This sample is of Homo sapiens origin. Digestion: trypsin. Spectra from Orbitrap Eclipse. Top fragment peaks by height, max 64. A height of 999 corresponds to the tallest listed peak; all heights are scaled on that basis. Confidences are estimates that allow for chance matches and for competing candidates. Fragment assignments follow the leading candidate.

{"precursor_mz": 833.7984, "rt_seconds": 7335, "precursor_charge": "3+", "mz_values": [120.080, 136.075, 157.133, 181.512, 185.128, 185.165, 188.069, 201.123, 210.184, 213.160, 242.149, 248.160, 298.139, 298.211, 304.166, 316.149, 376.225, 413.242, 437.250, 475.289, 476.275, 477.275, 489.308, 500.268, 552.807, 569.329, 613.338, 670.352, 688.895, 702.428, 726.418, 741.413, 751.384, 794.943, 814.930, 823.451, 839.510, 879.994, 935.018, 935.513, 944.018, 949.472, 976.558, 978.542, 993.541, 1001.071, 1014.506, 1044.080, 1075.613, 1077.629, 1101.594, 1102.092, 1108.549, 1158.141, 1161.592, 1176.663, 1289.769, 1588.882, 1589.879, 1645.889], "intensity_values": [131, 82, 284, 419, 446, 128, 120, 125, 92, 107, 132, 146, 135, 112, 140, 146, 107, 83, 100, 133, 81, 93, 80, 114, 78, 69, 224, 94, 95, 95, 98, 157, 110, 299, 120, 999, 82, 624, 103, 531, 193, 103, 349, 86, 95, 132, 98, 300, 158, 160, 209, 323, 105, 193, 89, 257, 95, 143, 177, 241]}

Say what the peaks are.
* 248.160 = y2+
* 476.275 = y4+
* 613.338 = y5+
* 726.418 = y6+
* 839.510 = y7+
* 976.558 = y8+
* 1075.613 = y9+
* 1176.663 = y10+
* 1289.769 = y11+
* 688.895 = y12++
* 1588.882 = y14+
* 794.943 = y14++
* 1645.889 = y15+
* 823.451 = y15++
* 879.994 = y16++
* 1044.080 = y19++
* 1101.594 = y20++
* 1158.141 = y21++
* 185.128 = b2+
* 298.211 = b3+
* 413.242 = b4+
* 500.268 = b5+
* 741.413 = b7+
* 944.018 = b18++
* 814.930 = y15-NH3++
* 935.018 = b18-H2O++
* 935.513 = b18-NH3++
* 157.133 = a2+
* 201.123 = internal SL
* 242.149 = internal LQ
* 298.139 = internal LDS-H2O
* 316.149 = internal LDS
* 1102.092 = y20++ iso1
* 1589.879 = y14+ iso1

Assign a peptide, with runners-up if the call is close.
ALLDSLQLGPDSLTVHLIHEVTK
ID confidence: very strong
Close rivals: none

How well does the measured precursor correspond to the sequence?
Theory gives m/z 833.7988; the error is then -0.4 ppm.

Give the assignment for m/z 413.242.
m/z 413.242 represents b4+, namely the first 4 residues (ALLD), charge 1+.

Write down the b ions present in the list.
b2, b3, b4, b5, b7 and b18.

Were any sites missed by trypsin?
Missed sites: 0.